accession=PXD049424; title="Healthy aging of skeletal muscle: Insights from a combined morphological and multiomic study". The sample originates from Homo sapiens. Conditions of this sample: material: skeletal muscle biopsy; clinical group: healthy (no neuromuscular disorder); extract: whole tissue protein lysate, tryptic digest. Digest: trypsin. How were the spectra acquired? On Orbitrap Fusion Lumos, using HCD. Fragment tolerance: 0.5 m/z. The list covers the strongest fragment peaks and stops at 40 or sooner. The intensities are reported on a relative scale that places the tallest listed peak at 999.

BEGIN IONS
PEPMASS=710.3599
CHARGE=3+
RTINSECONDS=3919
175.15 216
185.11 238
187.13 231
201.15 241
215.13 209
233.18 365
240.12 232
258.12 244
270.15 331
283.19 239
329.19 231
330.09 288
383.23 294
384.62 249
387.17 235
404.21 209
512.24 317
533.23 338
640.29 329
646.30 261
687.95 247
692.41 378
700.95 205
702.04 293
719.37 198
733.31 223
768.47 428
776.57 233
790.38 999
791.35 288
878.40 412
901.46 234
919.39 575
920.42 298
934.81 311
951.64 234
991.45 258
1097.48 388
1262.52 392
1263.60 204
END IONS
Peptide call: (fo)-IKLEQQVDDLEGSLEQEK
Conf.: 0.85
Close rivals: something unlisted, probability 0.15
Modifications: formylation on the N-terminus
Theoretical neutral mass: 2128.0536 Da
Error: +2.0 ppm
Observed mass: 2128.058 Da
Residues the ladder does not order: I1-K2, Q16-K18
Annotation: 258.12 -> y_2-18 | 270.15 -> b_2 | 383.23 -> b_3 | 384.62 -> b_6^2+ | 387.17 -> y_3-17 | 404.21 -> y_3 | 512.24 -> b_4 | 533.23 -> y_4 | 640.29 -> b_5 | 646.30 -> y_5 | 733.31 -> y_6 | 768.47 -> b_6 | 790.38 -> y_7 | 791.35 -> y_7 isotope | 901.46 -> y_8-18 | 919.39 -> y_8 | 920.42 -> y_8 isotope | 1097.48 -> b_9 | 1262.52 -> y_11 | 1263.60 -> y_11 isotope